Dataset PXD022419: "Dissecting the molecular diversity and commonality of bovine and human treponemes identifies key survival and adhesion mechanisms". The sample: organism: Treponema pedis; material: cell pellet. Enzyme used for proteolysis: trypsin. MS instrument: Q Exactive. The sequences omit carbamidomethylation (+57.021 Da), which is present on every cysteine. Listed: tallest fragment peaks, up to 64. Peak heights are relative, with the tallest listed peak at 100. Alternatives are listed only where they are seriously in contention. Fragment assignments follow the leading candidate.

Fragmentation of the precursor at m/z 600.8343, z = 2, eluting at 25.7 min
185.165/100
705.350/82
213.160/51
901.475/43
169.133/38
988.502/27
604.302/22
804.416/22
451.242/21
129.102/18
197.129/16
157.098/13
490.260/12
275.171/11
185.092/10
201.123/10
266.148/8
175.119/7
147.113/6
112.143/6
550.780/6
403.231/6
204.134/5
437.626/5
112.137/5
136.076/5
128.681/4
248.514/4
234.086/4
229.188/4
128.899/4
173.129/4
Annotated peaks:
* 129.102 = y1-H2O
* 147.113 = y1
* 157.098 = internal SP-CO
* 169.133 = internal PV-CO
* 173.129 = internal LS-CO
* 185.092 = internal SP
* 185.165 = a2
* 197.129 = internal PV
* 201.123 = internal LS
* 204.134 = y2
* 213.160 = b2
* 275.171 = y3
* 403.231 = y4
* 451.242 = y9++
* 490.260 = y5
* 604.302 = y6
* 705.350 = y7
* 804.416 = y8
* 901.475 = y9
* 988.502 = y10
Proposed peptide: VLSPVTNSQAGK
Reliability: 99%
PTMs: none
Calculated mass: 1199.6510 Da
Share of listed intensity explained: 89%
Backbone bonds with an ion: 10 of 11
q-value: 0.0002
Protein match: Isoleucine--tRNA ligase (ileS, S5ZYU2)
Location: 213-224
Observed mass: 1199.654 Da
Order taken from the database: V1-L2